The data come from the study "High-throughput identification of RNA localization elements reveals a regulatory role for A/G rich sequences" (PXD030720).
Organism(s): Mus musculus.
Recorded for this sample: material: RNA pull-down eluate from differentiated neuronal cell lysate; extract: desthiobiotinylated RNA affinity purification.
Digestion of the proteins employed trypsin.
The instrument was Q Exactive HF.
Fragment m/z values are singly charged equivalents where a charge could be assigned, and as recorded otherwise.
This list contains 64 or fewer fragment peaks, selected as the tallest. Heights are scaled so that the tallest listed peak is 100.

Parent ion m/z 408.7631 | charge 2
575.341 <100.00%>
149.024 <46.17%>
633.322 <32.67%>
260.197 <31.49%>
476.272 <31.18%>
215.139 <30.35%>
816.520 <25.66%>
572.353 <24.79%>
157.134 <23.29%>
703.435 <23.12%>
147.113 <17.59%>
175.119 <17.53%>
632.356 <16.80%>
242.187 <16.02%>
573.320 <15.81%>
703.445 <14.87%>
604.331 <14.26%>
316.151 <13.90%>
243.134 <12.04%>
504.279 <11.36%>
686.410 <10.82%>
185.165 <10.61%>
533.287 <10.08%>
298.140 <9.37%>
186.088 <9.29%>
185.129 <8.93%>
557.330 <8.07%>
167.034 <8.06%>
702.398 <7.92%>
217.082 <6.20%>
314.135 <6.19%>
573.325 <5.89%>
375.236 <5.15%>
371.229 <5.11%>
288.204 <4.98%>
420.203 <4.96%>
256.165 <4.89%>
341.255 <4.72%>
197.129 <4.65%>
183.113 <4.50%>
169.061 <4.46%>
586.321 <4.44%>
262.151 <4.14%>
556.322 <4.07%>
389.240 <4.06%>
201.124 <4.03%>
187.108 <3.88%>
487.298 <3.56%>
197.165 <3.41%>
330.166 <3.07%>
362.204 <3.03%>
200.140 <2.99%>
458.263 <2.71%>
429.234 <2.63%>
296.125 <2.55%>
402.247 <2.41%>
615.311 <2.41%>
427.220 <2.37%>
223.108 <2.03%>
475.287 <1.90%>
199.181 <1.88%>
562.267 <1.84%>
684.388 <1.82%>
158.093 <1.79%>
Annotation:
147.11	y1
242.19	b2
260.20	y2
298.14	internal VSE-H2O
316.15	internal VSE
330.17	internal SEL
341.26	b3
371.23	y3-H2O
389.24	y3
429.23	internal VSEL
458.26	y4-H2O
476.27	y4
557.33	b5
575.34	y5
686.41	y6-NH3
703.44	y6
816.52	precursor
Match: LKVSELK (99%)
Molecular formula: C37H69N9O11
Calculated mass: 815.5117 Da
Backbone bonds with an ion: 6 of 6
Residues whose order the peaks leave open: none